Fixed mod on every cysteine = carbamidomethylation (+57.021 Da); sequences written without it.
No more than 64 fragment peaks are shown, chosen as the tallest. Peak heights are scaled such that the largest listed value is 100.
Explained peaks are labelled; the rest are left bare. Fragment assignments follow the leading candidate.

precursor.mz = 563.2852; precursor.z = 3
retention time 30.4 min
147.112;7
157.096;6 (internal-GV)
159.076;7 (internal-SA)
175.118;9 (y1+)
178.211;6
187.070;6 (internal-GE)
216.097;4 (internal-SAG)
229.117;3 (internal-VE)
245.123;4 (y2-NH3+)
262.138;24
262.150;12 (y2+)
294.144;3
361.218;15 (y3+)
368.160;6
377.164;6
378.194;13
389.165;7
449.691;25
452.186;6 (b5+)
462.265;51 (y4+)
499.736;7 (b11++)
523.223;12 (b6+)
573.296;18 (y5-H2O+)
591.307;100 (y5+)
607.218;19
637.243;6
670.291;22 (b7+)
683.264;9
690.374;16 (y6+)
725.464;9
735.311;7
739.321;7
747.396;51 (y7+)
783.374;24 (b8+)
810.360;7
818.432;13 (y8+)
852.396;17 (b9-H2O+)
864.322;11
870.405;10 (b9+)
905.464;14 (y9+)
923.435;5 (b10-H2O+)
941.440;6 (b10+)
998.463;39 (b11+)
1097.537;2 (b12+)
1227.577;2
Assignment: AGEGHAFISAGVETVSR (secure)
Mods: none
Calculated mass: 1686.8325 Da
Mass error: +0.7 ppm
Cleavages seen: 12 of 16
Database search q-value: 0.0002
Source protein: Beta-ketoadipyl CoA thiolase (MSMEG_5273, A0R2Y1)
Species: Mycolicibacterium smegmatis

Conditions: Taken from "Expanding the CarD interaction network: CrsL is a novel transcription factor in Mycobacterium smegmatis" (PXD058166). The origin of the sample is Mycolicibacterium smegmatis. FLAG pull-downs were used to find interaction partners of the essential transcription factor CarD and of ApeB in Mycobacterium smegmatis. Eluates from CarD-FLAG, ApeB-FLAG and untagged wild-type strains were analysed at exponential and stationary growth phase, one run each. Sample details: material: cells; genotype: CarD-FLAG; treatment: anhydrotetracycline induction; dose: 1 ng/mL anhydrotetracycline; time: stationary phase (24 h); medium: Middlebrook 7H9 with 0.2% glycerol and 0.05% Tween 80; extract: anti-FLAG immunoprecipitation eluate. Proteins were proteolysed with trypsin. Setup: Orbitrap Fusion Lumos, HCD.